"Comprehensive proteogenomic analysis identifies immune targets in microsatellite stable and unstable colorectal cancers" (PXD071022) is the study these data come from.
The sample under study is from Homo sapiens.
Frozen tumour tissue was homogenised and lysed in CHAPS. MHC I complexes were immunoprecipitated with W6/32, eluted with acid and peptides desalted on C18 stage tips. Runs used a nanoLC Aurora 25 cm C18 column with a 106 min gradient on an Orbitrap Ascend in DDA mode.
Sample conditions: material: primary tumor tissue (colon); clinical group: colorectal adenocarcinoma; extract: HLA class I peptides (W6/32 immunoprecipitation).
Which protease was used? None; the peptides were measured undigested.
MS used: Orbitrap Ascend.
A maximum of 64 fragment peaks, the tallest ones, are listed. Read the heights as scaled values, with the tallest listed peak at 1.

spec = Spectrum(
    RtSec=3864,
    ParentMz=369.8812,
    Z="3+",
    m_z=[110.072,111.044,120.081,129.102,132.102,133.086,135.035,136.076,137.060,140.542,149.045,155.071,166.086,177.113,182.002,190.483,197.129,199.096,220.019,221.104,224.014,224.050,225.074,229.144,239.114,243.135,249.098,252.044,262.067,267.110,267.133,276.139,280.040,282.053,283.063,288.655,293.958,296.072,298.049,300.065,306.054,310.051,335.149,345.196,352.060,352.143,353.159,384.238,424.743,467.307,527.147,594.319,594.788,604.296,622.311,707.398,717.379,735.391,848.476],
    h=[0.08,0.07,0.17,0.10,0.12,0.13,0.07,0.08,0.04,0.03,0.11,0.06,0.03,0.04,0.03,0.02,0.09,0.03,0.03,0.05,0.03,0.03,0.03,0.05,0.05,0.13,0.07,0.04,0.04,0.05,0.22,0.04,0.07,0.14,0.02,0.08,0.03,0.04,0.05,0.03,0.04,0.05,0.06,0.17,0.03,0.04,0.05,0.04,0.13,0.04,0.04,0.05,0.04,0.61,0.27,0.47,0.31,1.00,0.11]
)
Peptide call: EHQRALIQL (confidence 0.99)
Chemical formula: C48H82N16O14 | Theoretical neutral mass: 1106.6196 Da | Error: +1.9 ppm | Protein match: Integrator complex subunit 10 (INTS10, Q9NVR2) | Position in protein: 491-499
Explained peaks:
735.391,b6
604.296,b5-18
707.398,a6
717.379,b6-18
622.311,b5
267.133,b4-18^2
424.743,b7^2
243.135,y2-17
132.102,y1
848.476,b7
110.072,imm(H)
249.098,b2-18
267.110,b2
239.114,a2
276.139,b4^2